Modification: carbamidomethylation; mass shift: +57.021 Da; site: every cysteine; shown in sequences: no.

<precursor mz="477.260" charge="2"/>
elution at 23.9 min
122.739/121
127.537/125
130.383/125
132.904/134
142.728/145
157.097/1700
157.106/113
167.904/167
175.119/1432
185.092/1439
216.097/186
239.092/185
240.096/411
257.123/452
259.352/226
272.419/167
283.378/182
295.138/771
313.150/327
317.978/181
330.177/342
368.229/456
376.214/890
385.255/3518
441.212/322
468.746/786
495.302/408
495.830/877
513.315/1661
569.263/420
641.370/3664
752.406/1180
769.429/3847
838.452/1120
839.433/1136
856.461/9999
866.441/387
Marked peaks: 175.119 (y1 +R) | 385.255 (y3 +PL) | 513.315 (y4 +Q) | 641.370 (y5 +Q) | 769.429 (y6 +Q) | 856.461 (y7 +S) | 185.092 (b2 +PS) | 313.150 (b3 +Q) | 441.212 (b4 +Q) | 569.263 (b5 +Q) | 157.106 (y1-H2O) | 368.229 (y3-NH3) | 495.302 (y4-H2O) | 752.406 (y6-NH3) | 838.452 (y7-H2O) | 839.433 (y7-NH3) | 295.138 (b3-H2O) | 157.097 (a2) | 468.746 (parent-NH3(2+)) | 216.097 (internal SQ) | 257.123 (internal QQ)
Potential peptides:
  PSQQQPLR (near certain, 99%)
Mods: none
Molecular formula: C40H68N14O13
Calculated mass: 952.5090 Da
Organism: Homo sapiens
Neutral mass: 952.505 Da
Order not shown by the fragments: P6-L7

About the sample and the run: The sample is from Homo sapiens. Proteins were cut into peptides with trypsin. The peptide ions were fragmented by HCD.